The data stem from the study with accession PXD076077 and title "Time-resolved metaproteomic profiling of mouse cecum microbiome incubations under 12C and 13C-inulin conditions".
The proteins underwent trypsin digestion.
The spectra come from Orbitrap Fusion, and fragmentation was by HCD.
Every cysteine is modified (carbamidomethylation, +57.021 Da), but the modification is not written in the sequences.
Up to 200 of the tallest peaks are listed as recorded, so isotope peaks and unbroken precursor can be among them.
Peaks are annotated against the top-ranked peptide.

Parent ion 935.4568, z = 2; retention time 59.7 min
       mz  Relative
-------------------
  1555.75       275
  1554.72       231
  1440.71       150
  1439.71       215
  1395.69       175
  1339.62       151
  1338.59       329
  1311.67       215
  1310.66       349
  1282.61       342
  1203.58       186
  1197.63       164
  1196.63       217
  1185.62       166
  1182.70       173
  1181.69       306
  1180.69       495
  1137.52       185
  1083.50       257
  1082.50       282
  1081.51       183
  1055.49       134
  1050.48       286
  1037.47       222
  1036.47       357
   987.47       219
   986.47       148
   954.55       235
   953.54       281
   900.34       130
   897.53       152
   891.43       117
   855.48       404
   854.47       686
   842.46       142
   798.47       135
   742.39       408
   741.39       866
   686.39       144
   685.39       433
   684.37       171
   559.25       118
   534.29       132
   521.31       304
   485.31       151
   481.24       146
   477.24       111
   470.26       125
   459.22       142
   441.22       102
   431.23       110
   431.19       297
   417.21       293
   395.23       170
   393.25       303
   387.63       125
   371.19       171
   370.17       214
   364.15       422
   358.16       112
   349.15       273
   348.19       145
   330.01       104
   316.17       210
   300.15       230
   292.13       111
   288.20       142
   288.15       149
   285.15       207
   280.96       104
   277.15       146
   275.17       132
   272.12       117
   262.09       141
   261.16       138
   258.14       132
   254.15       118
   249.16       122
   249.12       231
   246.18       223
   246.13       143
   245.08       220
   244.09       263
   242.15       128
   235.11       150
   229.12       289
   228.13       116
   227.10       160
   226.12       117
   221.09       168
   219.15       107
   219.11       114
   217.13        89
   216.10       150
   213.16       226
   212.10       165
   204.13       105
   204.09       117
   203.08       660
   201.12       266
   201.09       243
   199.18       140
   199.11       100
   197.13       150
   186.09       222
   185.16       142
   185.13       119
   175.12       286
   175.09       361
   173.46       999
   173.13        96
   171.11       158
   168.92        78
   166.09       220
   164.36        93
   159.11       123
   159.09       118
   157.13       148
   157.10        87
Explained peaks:
246.18,y2
393.25,y3
521.31,y4
684.37,y5
741.39,y6
854.47,y7
953.54,y8
1196.63,y10
1310.66,y11
1439.71,y12
203.08,b2
316.17,b3
431.19,b4
900.34,b8-17
175.09,a2
300.15,ALD internal
349.15,GYQ internal
358.16,LDE internal
204.09,b2 isotope
742.39,y6 isotope
855.48,y7 isotope
954.55,y8 isotope
1197.63,y10 isotope
1311.67,y11 isotope
1440.71,y12 isotope
Leading candidate: MALDENNEVIGYQFVK (prob. 0.99)
Modified residues: none
Formula: C83H128N20O27S
Precursor mass error: +0.6 ppm
Intensity explained: 30%
Cleavages seen: 12 of 15